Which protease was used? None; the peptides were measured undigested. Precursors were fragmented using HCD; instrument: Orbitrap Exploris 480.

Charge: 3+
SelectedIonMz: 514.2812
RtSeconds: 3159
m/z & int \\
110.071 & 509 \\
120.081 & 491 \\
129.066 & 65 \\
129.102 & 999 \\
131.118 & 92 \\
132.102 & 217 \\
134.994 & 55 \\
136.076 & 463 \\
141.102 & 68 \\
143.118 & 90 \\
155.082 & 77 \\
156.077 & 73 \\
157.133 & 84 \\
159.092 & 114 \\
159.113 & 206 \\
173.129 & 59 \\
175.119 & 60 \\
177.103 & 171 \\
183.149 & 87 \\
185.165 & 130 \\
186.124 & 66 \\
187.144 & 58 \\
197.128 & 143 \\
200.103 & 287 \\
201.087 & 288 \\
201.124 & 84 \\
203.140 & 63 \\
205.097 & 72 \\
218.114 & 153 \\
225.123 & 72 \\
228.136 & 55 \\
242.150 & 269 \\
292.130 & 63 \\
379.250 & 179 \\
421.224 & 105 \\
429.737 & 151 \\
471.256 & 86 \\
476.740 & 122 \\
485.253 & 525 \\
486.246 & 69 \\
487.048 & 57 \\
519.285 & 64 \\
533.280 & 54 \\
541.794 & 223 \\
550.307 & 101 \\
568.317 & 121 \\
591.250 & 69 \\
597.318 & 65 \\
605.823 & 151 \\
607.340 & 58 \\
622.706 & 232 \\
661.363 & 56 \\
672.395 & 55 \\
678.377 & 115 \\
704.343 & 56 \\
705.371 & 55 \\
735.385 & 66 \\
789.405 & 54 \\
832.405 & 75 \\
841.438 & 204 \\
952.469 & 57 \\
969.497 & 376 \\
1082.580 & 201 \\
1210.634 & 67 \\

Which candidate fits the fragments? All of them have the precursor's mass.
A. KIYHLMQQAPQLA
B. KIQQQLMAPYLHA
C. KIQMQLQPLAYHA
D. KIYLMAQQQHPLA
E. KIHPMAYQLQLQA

E: KIHPMAYQLQLQA. b and y ions matched to peaks: 3 for A, 1 for B, 0 for C, 1 for D and 11 for E.

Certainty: confident, 99%
Peak assignments: 218.114 is y2; 607.340 is b5; 678.377 is b6; 841.438 is b7; 421.224 is b7²⁺; 969.497 is b8; 485.253 is b8²⁺; 1082.580 is b9; 541.794 is b9²⁺; 1210.634 is b10; 605.823 is b10²⁺; 200.103 is y2-H2O; 201.087 is y2-NH3; 952.469 is b8-NH3; 476.740 is b8-NH3²⁺; 533.280 is b9-NH3²⁺; 242.150 is int QL; 292.130 is int YQ; 704.343 is int PMAYQL; 110.071 is Imm-H; 136.076 is Imm-Y